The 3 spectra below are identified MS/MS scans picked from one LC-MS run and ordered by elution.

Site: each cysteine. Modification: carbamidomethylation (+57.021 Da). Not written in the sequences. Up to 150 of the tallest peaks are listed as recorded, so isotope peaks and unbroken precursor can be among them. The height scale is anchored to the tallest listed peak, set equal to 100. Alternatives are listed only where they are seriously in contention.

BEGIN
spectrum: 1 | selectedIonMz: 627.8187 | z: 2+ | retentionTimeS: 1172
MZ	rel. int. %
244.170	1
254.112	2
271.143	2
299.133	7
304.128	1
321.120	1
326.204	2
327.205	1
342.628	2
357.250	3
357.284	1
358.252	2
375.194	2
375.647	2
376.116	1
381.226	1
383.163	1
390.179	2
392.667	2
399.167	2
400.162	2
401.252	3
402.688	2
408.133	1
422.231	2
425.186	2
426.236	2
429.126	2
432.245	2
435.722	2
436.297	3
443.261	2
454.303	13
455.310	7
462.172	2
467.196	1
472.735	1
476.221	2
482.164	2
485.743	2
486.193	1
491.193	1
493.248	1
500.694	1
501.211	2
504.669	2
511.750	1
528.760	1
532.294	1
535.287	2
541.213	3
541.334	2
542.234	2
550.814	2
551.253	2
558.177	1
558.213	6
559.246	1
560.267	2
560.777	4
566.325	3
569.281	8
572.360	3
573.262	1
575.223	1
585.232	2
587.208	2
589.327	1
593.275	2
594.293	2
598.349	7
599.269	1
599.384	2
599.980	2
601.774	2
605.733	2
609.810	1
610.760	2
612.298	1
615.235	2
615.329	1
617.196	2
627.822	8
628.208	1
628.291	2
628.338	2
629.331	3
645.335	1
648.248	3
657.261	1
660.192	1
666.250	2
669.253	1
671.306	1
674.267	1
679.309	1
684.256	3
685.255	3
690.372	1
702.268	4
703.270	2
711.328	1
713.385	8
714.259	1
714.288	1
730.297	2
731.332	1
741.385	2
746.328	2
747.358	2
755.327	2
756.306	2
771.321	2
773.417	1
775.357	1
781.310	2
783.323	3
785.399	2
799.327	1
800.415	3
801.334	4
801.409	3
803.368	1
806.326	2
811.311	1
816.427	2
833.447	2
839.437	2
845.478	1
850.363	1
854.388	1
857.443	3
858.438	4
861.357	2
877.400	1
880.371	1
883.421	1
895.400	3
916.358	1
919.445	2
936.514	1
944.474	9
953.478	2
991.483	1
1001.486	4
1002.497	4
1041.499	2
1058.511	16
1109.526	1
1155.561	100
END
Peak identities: y3+ +PLK at 357.250, y4+ +P at 454.303, y5+ +S at 541.334, y6+ +G at 598.349, y7+ +D at 713.385, y8+ +S at 800.415, y9+ +G at 857.443, y10+ +S at 944.474, y10++ at 472.735, y11+ +G at 1001.486, y12+ +G at 1058.511, y13+ +P at 1155.561, b10+ at 801.334, y9-H2O+ at 839.437, y12-NH3+ at 1041.499, y13-H2O++ at 569.281, b10-H2O+ at 783.323, b11-H2O+ at 880.371, precursor++ at 627.822, int(PGGS) at 299.133, y4+ isotope at 455.310, y11+ isotope at 1002.497
What it could be:
1) VPGGSGSDGSPPLK (99%)
Modifications: none
Calculated monoisotopic mass: 1253.6252 Da
Order not shown by the fragments: P12-K14

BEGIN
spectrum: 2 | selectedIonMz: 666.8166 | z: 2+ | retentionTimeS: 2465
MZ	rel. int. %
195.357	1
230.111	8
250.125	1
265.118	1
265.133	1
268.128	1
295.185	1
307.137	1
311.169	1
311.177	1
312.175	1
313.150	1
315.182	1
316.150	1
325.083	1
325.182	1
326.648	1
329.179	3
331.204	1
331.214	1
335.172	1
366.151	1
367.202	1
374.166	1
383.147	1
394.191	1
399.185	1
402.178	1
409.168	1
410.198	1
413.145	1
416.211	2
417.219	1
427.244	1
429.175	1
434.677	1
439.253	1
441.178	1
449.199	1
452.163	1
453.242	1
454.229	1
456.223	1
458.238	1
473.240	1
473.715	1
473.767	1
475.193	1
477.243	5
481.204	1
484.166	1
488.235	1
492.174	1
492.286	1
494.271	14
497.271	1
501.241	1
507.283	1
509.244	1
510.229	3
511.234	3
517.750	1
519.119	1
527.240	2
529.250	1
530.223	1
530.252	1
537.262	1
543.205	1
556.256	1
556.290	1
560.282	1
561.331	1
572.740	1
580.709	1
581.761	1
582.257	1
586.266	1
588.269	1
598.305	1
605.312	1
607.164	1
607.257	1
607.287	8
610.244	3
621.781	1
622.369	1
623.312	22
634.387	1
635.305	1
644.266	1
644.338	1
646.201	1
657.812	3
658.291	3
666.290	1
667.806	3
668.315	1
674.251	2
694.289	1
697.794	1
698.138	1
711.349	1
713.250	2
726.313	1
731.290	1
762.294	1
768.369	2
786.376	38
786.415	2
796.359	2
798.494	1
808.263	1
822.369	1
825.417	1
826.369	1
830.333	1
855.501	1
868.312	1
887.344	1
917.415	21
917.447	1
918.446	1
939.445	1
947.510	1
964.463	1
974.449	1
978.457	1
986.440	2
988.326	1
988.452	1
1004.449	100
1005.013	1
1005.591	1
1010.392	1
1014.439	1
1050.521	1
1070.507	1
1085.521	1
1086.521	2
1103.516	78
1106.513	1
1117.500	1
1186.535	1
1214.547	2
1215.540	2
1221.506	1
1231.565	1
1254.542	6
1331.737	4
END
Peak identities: y3+ +GVR at 331.204, y4+ +Y at 494.271, y5+ +E at 623.312, y6+ +Y at 786.376, y7+ +M at 917.415, y8+ +S at 1004.449, y9+ +V at 1103.516, y10+ +Q at 1231.565, b2+ +TQ at 230.111, b3+ +V at 329.179, b4+ +S at 416.211, y4-NH3+ at 477.243, y6-H2O+ at 768.369, y8-H2O+ at 986.440, y10-NH3+ at 1214.547, y10-H2O++ at 607.287, b3-H2O+ at 311.169, b4-NH3+ at 399.185, b5-NH3+ at 530.223, precursor-H2O++ at 657.812, int(EYGV) at 449.199, y10-NH3+ isotope at 1215.540
What it could be:
1) TQVSMYEYGVR (99%)
Modifications: none
Calculated monoisotopic mass: 1331.6180 Da
Order not shown by the fragments: G9-R11

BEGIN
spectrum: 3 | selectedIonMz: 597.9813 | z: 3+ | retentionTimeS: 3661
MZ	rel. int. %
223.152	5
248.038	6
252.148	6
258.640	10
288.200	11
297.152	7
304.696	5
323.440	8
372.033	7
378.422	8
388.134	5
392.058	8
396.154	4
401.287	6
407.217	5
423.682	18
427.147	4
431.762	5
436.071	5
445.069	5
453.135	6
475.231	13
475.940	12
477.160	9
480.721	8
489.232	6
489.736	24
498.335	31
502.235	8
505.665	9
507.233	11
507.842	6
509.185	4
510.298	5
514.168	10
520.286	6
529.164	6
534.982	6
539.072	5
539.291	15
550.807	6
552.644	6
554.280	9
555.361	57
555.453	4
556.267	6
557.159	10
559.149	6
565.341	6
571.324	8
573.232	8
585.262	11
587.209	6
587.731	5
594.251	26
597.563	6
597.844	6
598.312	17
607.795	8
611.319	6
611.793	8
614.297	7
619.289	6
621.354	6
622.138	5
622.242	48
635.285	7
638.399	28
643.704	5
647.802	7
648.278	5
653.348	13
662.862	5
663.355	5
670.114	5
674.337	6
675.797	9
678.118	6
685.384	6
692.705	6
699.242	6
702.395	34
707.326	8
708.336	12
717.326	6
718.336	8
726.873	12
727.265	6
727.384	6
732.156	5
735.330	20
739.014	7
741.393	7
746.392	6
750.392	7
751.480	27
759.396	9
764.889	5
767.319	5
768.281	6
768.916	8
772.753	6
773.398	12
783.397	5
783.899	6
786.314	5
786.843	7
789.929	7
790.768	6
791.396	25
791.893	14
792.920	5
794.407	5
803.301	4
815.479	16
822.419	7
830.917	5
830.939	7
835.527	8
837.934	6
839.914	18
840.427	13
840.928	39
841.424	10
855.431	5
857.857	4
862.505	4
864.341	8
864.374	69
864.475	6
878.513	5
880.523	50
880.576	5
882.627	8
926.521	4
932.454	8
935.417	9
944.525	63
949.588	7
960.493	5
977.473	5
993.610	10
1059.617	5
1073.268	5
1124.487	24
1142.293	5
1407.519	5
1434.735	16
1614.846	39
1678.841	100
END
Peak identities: y2+ +IR at 288.200, y3+ +I at 401.287, y4+ +P at 498.335, y5+ +G at 555.361, y6+ +M(+15.99) at 702.395, y7+ +I at 815.479, y8+ +E at 944.525, y12++ at 726.873, y13++ +E at 791.396, y14+ +P at 1678.841, y14++ at 839.914, b6+ at 735.330, b8++ +LE at 489.232, b10++ +IM(+15.99) at 619.289, b11++ +G at 647.802, y6-CH4SO+ at 638.399, y7-CH4SO+ at 751.480, y8-CH4SO+ at 880.523, y8-H2O+ at 926.521, y9-CH4SO+ at 993.610, y11-H2O++ at 653.348, y12-H2O+ at 1434.735, y13-CH4SO++ at 759.396, y14-CH4SO+ at 1614.846, y14-H2O++ at 830.917, b6-H2O+ at 717.326, int(EEE) at 388.134, int(PEEEH) at 622.242, y13++ isotope at 791.893
What it could be:
1) LPEEEHLEIM(+15.99)GPIIR (99%)
Modifications: oxidation on M10
Calculated monoisotopic mass: 1790.9237 Da
Order not shown by the fragments: E4-H6, I14-R15

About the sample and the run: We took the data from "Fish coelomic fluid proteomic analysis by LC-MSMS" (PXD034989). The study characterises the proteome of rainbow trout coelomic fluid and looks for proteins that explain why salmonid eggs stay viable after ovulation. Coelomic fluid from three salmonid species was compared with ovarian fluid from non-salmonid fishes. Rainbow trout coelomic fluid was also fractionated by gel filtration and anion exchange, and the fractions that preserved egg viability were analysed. Digestion enzyme: trypsin. Recorded on timsTOF Pro.